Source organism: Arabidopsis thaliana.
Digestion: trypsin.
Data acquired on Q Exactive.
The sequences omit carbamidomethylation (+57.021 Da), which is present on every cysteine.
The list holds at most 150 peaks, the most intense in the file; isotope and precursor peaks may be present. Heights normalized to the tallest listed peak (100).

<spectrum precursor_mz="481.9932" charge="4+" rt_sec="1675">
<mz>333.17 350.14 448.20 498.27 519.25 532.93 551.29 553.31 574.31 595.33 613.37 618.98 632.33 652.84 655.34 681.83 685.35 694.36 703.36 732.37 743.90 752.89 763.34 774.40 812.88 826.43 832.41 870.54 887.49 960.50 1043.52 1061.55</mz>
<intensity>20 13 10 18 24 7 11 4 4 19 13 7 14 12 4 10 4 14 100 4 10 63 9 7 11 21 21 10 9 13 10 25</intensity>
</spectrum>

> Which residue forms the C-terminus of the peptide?
It is lysine (K).

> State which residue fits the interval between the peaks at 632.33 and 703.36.
Subtraction gives 71.03, which matches the residue mass of alanine (A) (71.04).

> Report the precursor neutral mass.
1923.944 Da = 4 × (m/z − 1.00728).

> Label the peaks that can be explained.
333.17  y3+ +GEK
448.20  y4+ +D
519.25  y5+ +A
632.33  y6+ +L
703.36  y7+ +A
832.41  y8+ +E
960.50  y9+ +K
1061.55  y10+ +T
595.33  y11++ +K
652.84  y12++ +D
752.89  y14++ +VT
826.43  y15++ +F
551.29  y15+++
685.35  y7-H2O+
1043.52  y10-H2O+
694.36  y13-H2O++
743.90  y14-H2O++

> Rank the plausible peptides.
  ASDFVTDKTKEALADGEK (prob. 0.99)

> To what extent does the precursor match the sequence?
The error is +0.6 ppm relative to the theoretical m/z of 481.9929.

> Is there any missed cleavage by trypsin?
missed=2; after K8 and K10.

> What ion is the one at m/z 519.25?
m/z 519.25 corresponds to y5+, i.e. the last 5 residues (ADGEK), charge 1+.